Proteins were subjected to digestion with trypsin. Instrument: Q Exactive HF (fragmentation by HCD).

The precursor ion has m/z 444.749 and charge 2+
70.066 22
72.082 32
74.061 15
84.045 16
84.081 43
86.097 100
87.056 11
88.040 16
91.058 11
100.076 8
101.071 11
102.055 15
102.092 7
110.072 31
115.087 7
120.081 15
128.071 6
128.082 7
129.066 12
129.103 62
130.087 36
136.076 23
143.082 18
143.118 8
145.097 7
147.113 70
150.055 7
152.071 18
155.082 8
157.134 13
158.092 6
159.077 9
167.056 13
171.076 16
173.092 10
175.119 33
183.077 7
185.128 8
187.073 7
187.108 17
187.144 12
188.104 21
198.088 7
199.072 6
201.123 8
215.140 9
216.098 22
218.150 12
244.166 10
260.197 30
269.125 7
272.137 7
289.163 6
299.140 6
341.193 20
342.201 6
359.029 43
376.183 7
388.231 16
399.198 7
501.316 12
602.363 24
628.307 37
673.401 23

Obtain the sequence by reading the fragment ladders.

The precursor's neutral mass is 887.483 Da, given m/z 444.749 and charge 2+.

Reading from the C-terminal end, the y series starts at water plus a proton (19.018):
y1 175.119: +156.101 = R
y2 289.163: +114.044 = N
y3 388.231: +99.068 = V
y4 501.316: +113.085 = L/I
y5 602.363: +101.047 = T
y6 673.401: +71.038 = A
Whole peptide (MH+) minus the last y ion: 215.09 = maybe N + T, or Q + S; order not shown

These steps get as far as (215.09 Da)ATLVNR, leaving the gaps open. Read L as L or I.

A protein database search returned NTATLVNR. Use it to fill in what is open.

215.09 = NT (calculated 215.091)
The peptide's calculated mass is 887.482 Da.

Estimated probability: 99%
Ions assigned:
175.119 → y1
289.163 → y2
388.231 → y3
501.316 → y4
602.363 → y5
673.401 → y6
216.098 → b2
158.092 → y1-NH3
272.137 → y2-NH3
198.088 → b2-H2O
199.072 → b2-NH3
269.125 → b3-H2O
87.056 → a1
188.104 → a2
72.082 → imm(V)
74.061 → imm(T)
86.097 → imm(L/I)